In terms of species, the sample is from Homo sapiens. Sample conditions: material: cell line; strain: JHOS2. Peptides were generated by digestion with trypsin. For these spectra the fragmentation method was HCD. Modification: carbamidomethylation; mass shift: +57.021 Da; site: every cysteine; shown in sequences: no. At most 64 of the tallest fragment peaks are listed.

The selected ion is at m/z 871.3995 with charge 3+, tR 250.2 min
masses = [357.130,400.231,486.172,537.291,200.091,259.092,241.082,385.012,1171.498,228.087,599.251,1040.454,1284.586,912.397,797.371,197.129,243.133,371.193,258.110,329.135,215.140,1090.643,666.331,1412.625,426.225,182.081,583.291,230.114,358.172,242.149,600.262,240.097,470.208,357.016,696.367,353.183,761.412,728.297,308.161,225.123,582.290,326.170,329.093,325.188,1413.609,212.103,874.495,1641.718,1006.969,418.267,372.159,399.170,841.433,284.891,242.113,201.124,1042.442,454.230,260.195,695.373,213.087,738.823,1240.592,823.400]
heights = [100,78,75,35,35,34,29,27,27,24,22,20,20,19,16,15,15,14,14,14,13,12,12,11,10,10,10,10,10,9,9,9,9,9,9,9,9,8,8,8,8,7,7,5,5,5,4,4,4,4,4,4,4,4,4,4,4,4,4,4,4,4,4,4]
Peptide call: EVEELEQ[Deamidated]LTQQLMQDMEHPQR - 35%; EVEELEQLTQQ[Deamidated]LMQDMEHPQR - 30%; EVEELEQLTQ[Deamidated]QLMQDMEHPQR - 25%; another sequence or form - 10%
Same sequence; the site is what is uncertain.
Protein match: Zyxin (ZYX, Q15942)
Taxon: Homo sapiens
Neutral mass: 2611.177 Da
Assigned peaks under the best match:
201.124: a(2)
358.172: int TQQ
400.231: y(3)
537.291: y(4)
666.331: y(5)
797.371: y(6)
912.397: y(7)
1006.969: y(16)^2
1040.454: y(8)
1171.498: y(9)
1284.586: y(10)
1412.625: y(11)